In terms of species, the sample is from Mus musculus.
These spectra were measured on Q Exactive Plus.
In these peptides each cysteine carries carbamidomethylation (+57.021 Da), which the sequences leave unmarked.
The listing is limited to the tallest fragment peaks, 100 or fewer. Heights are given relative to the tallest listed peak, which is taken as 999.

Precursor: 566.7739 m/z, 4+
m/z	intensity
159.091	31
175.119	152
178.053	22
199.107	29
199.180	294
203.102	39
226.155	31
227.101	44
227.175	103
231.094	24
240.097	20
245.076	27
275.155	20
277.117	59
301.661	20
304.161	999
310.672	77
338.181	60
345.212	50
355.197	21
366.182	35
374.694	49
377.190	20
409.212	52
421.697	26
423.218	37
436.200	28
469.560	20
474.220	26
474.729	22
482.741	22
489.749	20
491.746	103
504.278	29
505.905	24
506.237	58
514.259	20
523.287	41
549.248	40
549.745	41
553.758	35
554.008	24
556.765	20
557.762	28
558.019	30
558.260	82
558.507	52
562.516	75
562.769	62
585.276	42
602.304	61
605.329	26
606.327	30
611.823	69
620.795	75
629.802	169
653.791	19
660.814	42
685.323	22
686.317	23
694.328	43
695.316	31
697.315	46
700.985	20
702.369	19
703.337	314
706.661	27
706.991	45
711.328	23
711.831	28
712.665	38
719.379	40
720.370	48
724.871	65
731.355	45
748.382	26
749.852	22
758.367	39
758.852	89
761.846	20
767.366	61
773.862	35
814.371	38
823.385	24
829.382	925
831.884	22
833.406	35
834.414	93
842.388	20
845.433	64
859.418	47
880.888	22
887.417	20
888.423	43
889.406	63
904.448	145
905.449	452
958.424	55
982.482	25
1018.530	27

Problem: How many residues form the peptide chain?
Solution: 18 amino acid residues.

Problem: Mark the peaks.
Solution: y3 at 345.212; y7 at 845.433; y7^2 at 423.218; y8 at 982.482; y8^2 at 491.746; y9^3 at 377.190; y10^2 at 629.802; y11^2 at 703.337; y12^2 at 767.366; y14^2 at 889.406; y17^3 at 712.665; b5^2 at 301.661; b6 at 731.355; b6^2 at 366.182; b7 at 859.418; b17^3 at 706.661; y8-H2O^2 at 482.741; y9-NH3^2 at 556.765; y10-H2O^2 at 620.795; y11-H2O^2 at 694.328; y12-H2O^2 at 758.367; y12-NH3^2 at 758.852; y14-NH3^2 at 880.888; b7-NH3 at 842.388; b7-NH3^2 at 421.697; b13-NH3^2 at 823.385; precursor-NH3^4 at 562.516; int KTED at 474.220; precursor-NH3^4 isotope at 562.769; b17^3 isotope at 706.991

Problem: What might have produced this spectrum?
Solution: KKTEDEQFEFHSRPCPTK
P(correct): 0.99
Competing matches: none

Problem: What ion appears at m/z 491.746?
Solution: The peak at m/z 491.746 is assigned to y8^2, which represents the last 8 residues (HSRPCPTK), charge 2+.

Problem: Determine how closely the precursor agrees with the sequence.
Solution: The mass error is -1.2 ppm, as the calculated m/z is 566.7746.

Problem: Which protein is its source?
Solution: Targeting protein for Xklp2 (Tpx2, A2APB8), residues 448 to 465.